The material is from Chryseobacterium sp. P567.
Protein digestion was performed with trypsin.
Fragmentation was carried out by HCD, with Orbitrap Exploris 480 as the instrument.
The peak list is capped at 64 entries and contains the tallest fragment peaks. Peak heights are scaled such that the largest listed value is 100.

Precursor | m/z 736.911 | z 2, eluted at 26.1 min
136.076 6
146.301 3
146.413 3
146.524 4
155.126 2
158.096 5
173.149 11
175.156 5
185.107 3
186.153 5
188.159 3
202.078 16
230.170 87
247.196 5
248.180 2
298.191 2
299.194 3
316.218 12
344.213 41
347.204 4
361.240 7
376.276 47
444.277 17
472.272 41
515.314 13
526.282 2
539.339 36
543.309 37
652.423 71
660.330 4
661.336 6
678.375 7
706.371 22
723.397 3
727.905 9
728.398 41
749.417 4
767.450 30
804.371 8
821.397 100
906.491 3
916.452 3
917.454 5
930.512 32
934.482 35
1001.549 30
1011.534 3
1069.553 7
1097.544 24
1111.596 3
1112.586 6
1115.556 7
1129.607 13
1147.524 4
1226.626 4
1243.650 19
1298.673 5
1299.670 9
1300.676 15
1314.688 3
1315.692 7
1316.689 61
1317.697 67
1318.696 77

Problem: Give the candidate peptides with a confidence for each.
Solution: [+229.1629]-NQAYDLYK[+229.1629] - 99%

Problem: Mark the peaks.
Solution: y1 (376.276), y2 (539.339), y3 (652.423), y4 (767.450), y5 (930.512), y6 (1001.549), y7 (1129.607), b1 (344.213), b2 (472.272), b3 (543.309), b4 (706.371), b5 (821.397), b6 (934.482), b7 (1097.544), y7-H2O (1111.596), y7-NH3 (1112.586), b3-NH3 (526.282), b5-NH3 (804.371), b6-NH3 (917.454), a1 (316.218), a2 (444.277), a3 (515.314), a4 (678.375), a6 (906.491), a7 (1069.553), prec-H2O^2+ (727.905), prec-NH3^2+ (728.398), immonium Y (136.076), tag ion (230.170)

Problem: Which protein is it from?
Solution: DUF4237 domain-containing protein (EU348_10930, A0A411DMU2, Chryseobacterium indologenes), residues 61 to 68.